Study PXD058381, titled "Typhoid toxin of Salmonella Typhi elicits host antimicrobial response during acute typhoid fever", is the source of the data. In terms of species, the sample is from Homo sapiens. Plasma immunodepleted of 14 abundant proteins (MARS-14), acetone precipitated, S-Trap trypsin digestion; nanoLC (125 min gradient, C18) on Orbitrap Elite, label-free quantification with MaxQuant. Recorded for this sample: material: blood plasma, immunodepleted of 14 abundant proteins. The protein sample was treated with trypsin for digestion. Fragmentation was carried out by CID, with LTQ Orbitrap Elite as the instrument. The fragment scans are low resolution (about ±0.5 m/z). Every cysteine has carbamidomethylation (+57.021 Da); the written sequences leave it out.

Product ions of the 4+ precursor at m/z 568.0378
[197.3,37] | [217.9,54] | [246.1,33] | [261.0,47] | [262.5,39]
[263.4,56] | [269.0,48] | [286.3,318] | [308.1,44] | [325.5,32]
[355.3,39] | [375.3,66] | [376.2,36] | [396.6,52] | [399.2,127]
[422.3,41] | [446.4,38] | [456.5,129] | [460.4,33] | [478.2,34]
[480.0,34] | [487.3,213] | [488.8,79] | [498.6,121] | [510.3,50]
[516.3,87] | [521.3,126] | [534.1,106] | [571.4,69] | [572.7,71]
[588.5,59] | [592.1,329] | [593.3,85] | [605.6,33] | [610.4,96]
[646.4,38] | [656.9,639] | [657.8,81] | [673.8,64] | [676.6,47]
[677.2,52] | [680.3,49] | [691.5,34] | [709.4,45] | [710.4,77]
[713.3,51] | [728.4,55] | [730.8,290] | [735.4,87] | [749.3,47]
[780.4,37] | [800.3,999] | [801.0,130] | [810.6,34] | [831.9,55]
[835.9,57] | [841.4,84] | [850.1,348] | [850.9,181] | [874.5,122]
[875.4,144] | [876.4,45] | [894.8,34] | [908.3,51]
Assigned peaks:
m/z 800.3: b14(2+)
m/z 656.9: y12(2+)
m/z 850.1: b15(2+)
m/z 592.1: y11(2+) or y16(3+)
m/z 286.3: y5(2+)
m/z 730.8: y13(2+)
m/z 487.3: y13(3+)
m/z 521.3: y14(3+)
m/z 534.1: b14(3+)
m/z 571.4: y5
m/z 375.3: y3
Peptide: FLHVPDTFEGHFDGVPVIS[Formyl]K (highly likely)
Intensity explained: 51%
Bonds covered: 6 of 19
Organism: Homo sapiens
Order not shown by the fragments: F1-D6, E9-G14, P16-V17, I18-K20